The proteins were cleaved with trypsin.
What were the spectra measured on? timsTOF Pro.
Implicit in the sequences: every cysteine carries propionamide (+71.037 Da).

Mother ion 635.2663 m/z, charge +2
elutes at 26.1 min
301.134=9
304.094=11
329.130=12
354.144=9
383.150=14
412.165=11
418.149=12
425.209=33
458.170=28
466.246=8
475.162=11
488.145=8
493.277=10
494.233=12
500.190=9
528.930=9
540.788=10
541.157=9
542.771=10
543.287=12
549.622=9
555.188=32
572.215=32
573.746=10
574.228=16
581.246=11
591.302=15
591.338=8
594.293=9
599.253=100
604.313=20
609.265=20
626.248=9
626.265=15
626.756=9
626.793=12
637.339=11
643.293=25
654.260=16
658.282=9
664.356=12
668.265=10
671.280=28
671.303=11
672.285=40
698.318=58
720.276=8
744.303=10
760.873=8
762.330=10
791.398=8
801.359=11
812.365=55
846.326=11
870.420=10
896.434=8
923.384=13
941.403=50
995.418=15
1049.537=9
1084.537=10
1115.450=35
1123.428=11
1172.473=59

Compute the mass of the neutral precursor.
Applying (m/z − 1.00728) × 2 yields 1268.518 Da.

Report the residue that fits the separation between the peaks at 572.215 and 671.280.
They sit 99.065 apart, and that matches valine (V) (residue mass 99.068).

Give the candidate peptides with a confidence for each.
PGCENVCYDK
Confidence: secure

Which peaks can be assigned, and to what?
425.209 y3 +YDK, 599.253 y4 +C, 698.318 y5 +V, 812.365 y6 +N, 941.403 y7 +E, 1115.450 y8 +C, 1172.473 y9 +G, 329.130 b3 +PGC, 458.170 b4 +E, 572.215 b5 +N, 671.280 b6 +V, 1123.428 b9 +CYD, 581.246 y4-H2O, 923.384 y7-H2O, 555.188 b5-NH3, 654.260 b6-NH3, 301.134 a3, 626.265 p-H2O++, 626.756 p-NH3++, 304.094 internal CE, 475.162 internal GCEN

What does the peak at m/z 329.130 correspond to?
Ion b3 is the peak at m/z 329.130: the first 3 residues (PGC), charge 1+.

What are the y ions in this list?
y3, y4, y5, y6, y7, y8 and y9.

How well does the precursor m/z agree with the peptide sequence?
Error +1.2 ppm vs. calculated m/z 635.2656.

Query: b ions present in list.
b3, b4, b5, b6 and b9.